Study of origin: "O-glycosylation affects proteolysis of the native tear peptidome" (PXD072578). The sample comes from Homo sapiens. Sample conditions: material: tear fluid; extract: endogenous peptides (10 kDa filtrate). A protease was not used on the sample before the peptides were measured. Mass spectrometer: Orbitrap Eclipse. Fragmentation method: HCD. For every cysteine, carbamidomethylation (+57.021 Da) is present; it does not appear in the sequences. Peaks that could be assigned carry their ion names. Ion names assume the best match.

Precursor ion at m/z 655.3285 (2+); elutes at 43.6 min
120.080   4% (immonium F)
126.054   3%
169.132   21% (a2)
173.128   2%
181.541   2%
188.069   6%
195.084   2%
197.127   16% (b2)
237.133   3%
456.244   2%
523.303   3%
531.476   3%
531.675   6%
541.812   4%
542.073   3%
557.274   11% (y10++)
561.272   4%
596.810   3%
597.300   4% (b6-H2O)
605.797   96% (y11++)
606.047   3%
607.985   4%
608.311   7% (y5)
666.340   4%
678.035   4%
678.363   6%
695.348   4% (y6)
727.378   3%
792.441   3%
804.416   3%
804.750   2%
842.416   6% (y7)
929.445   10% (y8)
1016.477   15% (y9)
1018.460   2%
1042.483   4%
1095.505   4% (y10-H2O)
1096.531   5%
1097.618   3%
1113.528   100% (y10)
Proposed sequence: VPPSSFSRFSQA
Confidence: very strong, 99%
Formula: C59H88N16O18; Theoretical neutral mass: 1308.6463 Da; Intensity explained: 76%; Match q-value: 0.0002; Organism: Homo sapiens; Precursor neutral mass: 1308.642 Da; Order not fixed by the main ion series: R8-A12